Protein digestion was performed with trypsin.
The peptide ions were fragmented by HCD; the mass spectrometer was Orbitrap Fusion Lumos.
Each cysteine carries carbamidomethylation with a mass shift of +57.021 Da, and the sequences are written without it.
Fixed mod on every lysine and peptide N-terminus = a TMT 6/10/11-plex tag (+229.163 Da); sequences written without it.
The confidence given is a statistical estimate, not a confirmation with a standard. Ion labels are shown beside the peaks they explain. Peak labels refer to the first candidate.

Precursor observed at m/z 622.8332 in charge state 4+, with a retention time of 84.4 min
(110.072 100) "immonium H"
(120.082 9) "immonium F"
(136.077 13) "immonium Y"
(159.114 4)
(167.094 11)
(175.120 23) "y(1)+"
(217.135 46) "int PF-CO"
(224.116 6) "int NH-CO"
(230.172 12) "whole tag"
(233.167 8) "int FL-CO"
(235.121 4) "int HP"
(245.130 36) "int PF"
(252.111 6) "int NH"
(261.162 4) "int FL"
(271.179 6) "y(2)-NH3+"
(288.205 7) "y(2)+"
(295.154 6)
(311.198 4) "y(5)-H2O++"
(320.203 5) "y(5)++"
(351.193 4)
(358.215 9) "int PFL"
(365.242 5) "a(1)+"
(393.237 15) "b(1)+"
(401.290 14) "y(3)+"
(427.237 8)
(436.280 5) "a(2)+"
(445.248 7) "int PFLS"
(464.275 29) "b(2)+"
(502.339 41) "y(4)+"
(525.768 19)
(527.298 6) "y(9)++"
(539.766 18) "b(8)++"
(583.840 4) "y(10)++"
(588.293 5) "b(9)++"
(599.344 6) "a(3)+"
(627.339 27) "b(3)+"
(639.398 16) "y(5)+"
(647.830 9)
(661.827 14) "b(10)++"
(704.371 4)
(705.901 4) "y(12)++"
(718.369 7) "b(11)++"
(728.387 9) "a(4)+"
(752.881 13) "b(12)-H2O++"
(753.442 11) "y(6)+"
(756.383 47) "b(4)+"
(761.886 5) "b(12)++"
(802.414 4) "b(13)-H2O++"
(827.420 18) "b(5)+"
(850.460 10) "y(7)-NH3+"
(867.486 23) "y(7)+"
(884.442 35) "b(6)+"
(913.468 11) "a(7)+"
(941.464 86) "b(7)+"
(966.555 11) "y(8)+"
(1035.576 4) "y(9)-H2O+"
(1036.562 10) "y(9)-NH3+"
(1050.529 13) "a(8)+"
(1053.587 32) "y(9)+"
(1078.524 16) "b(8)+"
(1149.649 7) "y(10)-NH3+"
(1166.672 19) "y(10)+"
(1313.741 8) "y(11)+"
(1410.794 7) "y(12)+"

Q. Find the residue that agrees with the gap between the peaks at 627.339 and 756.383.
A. The gap comes to 129.044. The residue that fits is glutamate (E), residue mass 129.043.

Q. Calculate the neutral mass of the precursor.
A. The calculation (m/z − 1.00728) × 4 returns 2487.304 Da.

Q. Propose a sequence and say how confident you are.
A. YAYEAGGHPFLSVNNHTLLR (0.99)

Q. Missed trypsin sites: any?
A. Zero missed sites.